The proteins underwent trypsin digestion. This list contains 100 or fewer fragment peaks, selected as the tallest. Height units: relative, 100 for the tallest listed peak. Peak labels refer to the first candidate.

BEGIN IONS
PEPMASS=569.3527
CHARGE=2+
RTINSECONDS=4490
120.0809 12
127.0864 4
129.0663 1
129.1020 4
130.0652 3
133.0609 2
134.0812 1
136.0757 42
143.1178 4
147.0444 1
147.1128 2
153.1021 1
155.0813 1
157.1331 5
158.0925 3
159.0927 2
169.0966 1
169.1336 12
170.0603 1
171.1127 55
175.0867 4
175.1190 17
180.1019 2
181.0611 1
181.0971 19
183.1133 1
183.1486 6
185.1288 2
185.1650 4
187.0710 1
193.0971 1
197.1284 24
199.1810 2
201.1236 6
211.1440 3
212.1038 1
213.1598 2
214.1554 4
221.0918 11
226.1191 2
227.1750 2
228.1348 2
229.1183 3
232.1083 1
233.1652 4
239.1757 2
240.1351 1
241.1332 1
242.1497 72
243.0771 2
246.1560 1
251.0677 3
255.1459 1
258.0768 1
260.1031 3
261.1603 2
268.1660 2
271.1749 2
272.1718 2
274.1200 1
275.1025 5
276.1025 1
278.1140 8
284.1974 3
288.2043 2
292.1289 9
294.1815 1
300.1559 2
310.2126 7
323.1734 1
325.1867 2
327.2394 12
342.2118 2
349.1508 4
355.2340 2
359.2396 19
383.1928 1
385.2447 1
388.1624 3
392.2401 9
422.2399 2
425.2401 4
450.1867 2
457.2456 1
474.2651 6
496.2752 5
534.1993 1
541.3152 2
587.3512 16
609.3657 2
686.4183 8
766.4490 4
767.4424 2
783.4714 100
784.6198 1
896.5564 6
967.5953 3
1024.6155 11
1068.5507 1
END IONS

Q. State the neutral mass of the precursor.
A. The value is 1136.691 Da, the product of (m/z − 1.00728) and 2.

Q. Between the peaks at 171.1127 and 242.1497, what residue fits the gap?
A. The difference is 71.0370, which corresponds to alanine (A), residue mass 71.0371.

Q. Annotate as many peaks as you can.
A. GA internal = 129.07; a2 = 143.12; b2-18 = 153.10; AL-28 internal = 157.13; y1-17 = 158.09; PV-28 internal = 169.13; b2 = 171.11; y1 = 175.12; LP-28 internal = 183.15; AL internal = 185.13; VL-28 internal = 185.17; DA internal = 187.07; PV internal = 197.13; LD-28 internal = 201.12; LP internal = 211.14; VL internal = 213.16; a3 = 214.16; LD internal = 229.12; b3 = 242.15; y2-17 = 271.17; y2 = 288.20; y5^2 = 294.18; LDA internal = 300.16; LPV internal = 310.21; a4 = 327.24; y3-17 = 342.21; b4 = 355.23; y3 = 359.24; y7^2 = 392.24; PVLD internal = 425.24; y4-17 = 457.25; y4 = 474.27; PVLDA internal = 496.28; y5 = 587.35; y6 = 686.42; y7-17 = 766.45; y7 = 783.47; y8 = 896.56; y9 = 967.60; y10 = 1024.62

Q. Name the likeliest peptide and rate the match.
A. IGALPVLDAIR (secure)

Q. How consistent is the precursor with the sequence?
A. The deviation from the calculated m/z of 569.3531 is -0.8 ppm.